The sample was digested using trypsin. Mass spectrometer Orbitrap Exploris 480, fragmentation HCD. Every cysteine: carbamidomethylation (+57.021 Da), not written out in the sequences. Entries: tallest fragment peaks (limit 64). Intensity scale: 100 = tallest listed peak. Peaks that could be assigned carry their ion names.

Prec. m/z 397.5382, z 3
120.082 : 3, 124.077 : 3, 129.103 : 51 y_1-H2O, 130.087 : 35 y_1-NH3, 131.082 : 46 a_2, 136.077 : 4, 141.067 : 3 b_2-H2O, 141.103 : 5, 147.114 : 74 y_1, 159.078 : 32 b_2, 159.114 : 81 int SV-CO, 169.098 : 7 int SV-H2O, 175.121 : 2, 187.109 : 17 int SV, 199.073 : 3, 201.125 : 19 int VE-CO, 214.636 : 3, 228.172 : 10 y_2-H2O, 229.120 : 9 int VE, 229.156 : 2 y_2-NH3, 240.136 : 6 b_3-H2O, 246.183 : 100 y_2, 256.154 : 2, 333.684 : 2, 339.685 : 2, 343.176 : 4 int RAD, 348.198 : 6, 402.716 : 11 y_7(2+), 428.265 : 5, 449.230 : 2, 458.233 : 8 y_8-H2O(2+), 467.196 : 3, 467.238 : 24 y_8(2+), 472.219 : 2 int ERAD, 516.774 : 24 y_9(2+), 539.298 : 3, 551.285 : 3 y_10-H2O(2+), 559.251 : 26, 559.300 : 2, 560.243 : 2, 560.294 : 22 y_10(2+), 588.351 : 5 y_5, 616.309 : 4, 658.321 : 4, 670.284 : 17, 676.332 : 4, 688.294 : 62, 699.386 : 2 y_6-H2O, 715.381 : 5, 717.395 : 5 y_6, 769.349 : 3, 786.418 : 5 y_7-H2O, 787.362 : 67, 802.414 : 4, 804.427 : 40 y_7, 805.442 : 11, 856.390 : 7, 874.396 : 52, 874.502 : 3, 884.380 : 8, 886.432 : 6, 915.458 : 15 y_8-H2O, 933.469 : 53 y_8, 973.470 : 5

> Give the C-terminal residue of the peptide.
Lysine (K).

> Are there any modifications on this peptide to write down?
None.

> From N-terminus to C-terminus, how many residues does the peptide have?
Residues: 11.

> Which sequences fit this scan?
ASVESERADVK
Confidence: confident, 99%
Other contenders: nothing close

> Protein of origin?
Protein PRRC2C-like (LOC113493000, A0A7E5VE28), residues 307 to 317.

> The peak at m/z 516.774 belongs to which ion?
Identity of m/z 516.774: y_9(2+) - the last 9 residues (VESERADVK), charge 2+.